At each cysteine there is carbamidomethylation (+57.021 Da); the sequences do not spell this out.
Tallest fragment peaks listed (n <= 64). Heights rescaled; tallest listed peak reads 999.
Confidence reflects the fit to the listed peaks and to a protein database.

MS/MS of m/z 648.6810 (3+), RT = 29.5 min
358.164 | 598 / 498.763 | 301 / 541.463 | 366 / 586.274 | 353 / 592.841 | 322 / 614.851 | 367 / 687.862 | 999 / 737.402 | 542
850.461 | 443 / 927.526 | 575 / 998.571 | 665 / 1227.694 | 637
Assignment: DIELVM[Oxidation]TQAGVSRPNAVK
ID confidence: 90%
Alternative assignments: none
PTMs: oxidation on M6
Formula: C82H142N24O28S
Precursor mass error: +3.4 ppm
Share of listed intensity explained: 65%
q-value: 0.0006
Residues whose order the peaks leave open: D1-E3, T7-Q8, G10-K18
Marked peaks:
y13++: 687.862
y10: 998.571
y12: 1227.694
b3: 358.164
y9: 927.526
y14++: 737.402

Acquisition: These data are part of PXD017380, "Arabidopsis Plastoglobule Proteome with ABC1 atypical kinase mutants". Sample: Arabidopsis thaliana. Recorded for this sample: strain: Col-0; time: 2.5 weeks growth; medium: soil, 16 hour photoperiod. Proteins were subjected to digestion with trypsin. Recorded on Q Exactive.